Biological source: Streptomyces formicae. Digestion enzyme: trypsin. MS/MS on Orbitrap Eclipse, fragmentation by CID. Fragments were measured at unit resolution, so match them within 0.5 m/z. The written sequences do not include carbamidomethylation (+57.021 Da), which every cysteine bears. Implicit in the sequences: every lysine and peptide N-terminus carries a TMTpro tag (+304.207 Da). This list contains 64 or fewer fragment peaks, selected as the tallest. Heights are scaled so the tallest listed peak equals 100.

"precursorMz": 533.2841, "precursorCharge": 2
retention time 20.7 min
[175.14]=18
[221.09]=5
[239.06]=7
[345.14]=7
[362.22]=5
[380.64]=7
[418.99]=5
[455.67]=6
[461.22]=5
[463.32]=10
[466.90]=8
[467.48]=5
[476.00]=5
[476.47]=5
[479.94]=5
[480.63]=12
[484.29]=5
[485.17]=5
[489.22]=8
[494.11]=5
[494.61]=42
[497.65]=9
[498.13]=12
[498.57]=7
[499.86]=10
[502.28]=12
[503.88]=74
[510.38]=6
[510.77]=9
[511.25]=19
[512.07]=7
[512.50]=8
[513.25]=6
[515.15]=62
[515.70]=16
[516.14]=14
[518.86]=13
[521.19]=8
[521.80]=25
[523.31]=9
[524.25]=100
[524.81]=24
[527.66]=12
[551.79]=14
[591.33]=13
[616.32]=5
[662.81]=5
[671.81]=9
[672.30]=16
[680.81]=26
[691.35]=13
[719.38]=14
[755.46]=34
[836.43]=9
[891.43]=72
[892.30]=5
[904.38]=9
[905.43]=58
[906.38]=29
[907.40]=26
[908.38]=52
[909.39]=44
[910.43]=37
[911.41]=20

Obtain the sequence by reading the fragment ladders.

Taking the precursor at m/z 533.2841 with its charge of 2+, we get a neutral mass of 1064.554 Da.

Start at 1.007 (a proton) and follow the b series from the N-terminus:
b1 362.22: +361.21 = G with the terminal +304.21
b2 463.32: +101.10 = T
b3 591.33: +128.01 = Q
b4 719.38: +128.05 = Q
b6 891.43: +172.05 = possibly A + T, or D + G
MH+ less water exceeds the last b ion by 156.12, corresponding to R

Together the steps give GTQQ[172.05]R, with each open stretch written as its mass.

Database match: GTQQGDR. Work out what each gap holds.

172.05 Da is GD, whose residues add up to 172.048.
The whole peptide comes to 1064.554 Da, against 1064.554 measured.

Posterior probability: 90%
Matched peaks:
175.14 y1
362.22 b1
463.32 b2
524.25 precursor-H2O++
591.33 b3
719.38 b4
891.43 b6
892.30 b6 isotope